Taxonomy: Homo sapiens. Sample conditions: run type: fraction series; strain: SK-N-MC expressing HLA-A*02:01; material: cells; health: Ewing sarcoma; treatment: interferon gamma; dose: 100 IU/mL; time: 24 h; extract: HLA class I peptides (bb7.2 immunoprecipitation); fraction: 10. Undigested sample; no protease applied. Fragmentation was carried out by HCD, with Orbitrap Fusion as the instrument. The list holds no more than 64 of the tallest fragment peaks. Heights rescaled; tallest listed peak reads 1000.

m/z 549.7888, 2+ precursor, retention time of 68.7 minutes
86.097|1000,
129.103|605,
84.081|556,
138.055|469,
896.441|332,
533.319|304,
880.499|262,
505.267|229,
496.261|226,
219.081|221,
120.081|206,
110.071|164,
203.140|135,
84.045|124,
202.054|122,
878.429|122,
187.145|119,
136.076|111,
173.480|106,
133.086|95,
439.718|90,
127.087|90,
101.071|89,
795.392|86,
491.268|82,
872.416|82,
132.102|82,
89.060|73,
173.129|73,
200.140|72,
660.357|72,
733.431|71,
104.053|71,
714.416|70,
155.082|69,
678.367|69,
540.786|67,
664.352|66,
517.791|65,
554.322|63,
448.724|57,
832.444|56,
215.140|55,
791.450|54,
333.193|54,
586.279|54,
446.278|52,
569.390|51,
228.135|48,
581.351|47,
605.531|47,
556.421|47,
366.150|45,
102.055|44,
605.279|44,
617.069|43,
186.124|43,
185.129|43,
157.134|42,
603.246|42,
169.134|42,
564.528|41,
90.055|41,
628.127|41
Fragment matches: 90.055 = y1 +A, 203.140 = y2 +I, 733.431 = y7, 880.499 = y8 +F, 219.081 = b2 +AM(+15.99), 366.150 = b3 +F, 664.352 = b6 +GKL, 795.392 = b7 +M, 896.441 = b8 +T, 448.724 = b8^2+, 505.267 = b9^2+ +I, 185.129 = y2-18, 155.082 = b2-64, 832.444 = b8-64, 878.429 = b8-18, 439.718 = b8-18^2+, 496.261 = b9-18^2+, 517.791 = precursor-64^2+, 540.786 = precursor-18^2+, 186.124 = int. GK, 187.145 = int. TI-28, 215.140 = int. TI, 333.193 = int. FGK, 446.278 = int. FGKL, 84.081 = imm(K-17), 86.097 = imm(L/I), 104.053 = imm(M), 120.081 = imm(F)
Interpretation: AM(+15.99)FGKLMTIA (confident, 99%)
PTMs: oxidation on M2 | Monoisotopic mass: 1097.5613 Da | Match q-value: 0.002 | Source protein: Sister chromatid cohesion protein PDS5 homolog A (PDS5A, Q29RF7) | Protein positions: 534-543 | Species: Homo sapiens | Neutral mass: 1097.563 Da | Order not fixed by the main ion series: A1-M2, G4-L6